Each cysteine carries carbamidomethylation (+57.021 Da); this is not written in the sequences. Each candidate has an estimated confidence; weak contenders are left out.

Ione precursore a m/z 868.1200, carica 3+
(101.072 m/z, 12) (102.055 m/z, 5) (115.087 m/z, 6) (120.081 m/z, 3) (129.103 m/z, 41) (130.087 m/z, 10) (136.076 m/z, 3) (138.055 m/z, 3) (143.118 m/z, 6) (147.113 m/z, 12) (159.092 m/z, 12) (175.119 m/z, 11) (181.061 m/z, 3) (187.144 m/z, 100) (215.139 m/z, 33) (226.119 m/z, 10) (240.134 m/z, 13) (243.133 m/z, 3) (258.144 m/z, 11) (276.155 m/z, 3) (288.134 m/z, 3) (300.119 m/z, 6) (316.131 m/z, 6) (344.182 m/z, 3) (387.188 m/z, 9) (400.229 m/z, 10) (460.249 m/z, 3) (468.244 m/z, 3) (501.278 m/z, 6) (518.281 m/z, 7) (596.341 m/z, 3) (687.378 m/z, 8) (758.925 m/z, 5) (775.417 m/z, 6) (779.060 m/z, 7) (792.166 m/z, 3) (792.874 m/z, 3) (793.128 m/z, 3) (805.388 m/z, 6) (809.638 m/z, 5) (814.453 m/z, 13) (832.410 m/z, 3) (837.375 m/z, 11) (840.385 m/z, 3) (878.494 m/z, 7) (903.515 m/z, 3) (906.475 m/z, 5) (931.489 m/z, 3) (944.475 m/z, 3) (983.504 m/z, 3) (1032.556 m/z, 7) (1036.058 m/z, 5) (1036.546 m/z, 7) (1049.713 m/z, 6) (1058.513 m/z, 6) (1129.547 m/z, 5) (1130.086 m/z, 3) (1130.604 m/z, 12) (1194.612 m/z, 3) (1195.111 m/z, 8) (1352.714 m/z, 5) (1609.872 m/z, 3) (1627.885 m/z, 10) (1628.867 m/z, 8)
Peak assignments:
187.14  a2+
129.10  y1-H2O+
215.14  b2+
814.45  y13++
147.11  y1+
101.07  Q immonium
159.09  W immonium
258.14  y2-H2O+
130.09  y1-NH3+
226.12  int PQ
1627.89  y13+
387.19  y3-H2O+
1195.11  y19++ M+1
518.28  y4+
1032.56  y8+
878.49  y14++
775.42  y6+
316.13  int WE
102.06  E immonium
1036.06  y16++
276.16  y2+
1194.61  y19++
903.52  y7+
344.18  b3+
1609.87  y13-H2O+
468.24  int PQEL
243.13  int LE
596.34  int PQELK
288.13  int TW
1130.09  y18++
Rank 1: TLESTWEKPQELKEKEKLEEK 0.90
Mods: none | Elemental formula: C115H188N28O40 | Error: -6.0 ppm | Backbone bonds with an ion: 11 of 20 | Source protein: Transcription elongation regulator 1 (TCERG1, O14776) | Residues: 452-472 | Species: Homo sapiens | Precursor neutral mass: 2601.338 Da | Residues whose order the peaks leave open: T1-L2, S4-T5, W6-E7, P9-K13, E16-K17, L18-E19

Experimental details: Sampled organism(s): Homo sapiens. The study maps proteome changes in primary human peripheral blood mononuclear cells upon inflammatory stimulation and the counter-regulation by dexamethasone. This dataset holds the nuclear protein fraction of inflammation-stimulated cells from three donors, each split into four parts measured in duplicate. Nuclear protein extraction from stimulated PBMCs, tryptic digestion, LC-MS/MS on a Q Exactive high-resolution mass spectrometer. The sample: material: peripheral blood mononuclear cells; treatment: inflammatory stimulation; extract: nuclear proteins; method: Q Exactive LC-MS/MS. Protein cleavage by trypsin. Fragmentation was done with HCD.